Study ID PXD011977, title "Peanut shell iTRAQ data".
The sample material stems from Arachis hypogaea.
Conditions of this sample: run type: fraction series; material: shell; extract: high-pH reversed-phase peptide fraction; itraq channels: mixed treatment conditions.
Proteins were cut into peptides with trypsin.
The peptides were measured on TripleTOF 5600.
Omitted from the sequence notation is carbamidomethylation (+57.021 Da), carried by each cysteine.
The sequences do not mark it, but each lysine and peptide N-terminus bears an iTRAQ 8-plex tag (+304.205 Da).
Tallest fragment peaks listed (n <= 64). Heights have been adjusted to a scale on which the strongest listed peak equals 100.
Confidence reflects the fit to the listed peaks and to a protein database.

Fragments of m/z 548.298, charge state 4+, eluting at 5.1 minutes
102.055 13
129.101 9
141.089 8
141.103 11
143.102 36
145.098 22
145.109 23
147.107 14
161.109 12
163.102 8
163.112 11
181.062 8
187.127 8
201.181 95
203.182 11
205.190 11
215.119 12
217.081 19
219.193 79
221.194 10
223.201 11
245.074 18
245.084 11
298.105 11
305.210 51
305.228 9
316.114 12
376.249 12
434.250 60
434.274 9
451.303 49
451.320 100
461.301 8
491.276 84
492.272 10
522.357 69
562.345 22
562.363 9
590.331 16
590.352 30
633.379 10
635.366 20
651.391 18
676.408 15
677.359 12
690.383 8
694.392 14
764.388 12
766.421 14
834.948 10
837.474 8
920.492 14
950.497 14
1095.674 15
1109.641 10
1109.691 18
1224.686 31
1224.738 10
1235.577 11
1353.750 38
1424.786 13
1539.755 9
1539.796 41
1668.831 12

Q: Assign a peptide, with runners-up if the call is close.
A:
1) EGVSKDEADEAK | very strong

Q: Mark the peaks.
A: 451.320 = y1, 491.276 = b2, 522.357 = y2, 434.250 = b1, 305.210 = tag ion, 1539.796 = b9, 1353.750 = b7, 1224.686 = b6, 590.352 = b3, 562.345 = a3, 635.366 = internal SKD, 217.081 = internal DE-CO, 245.074 = internal DE, 651.391 = y3, 1109.691 = b5, 766.421 = y4, 102.055 = E immonium, 1424.786 = b8, 316.114 = internal DEA, 677.359 = b4, 1668.831 = b10, 298.105 = internal DEA-H2O, 633.379 = y3-H2O, 492.272 = b2 isotope, 834.948 = b10²⁺, 837.474 = y5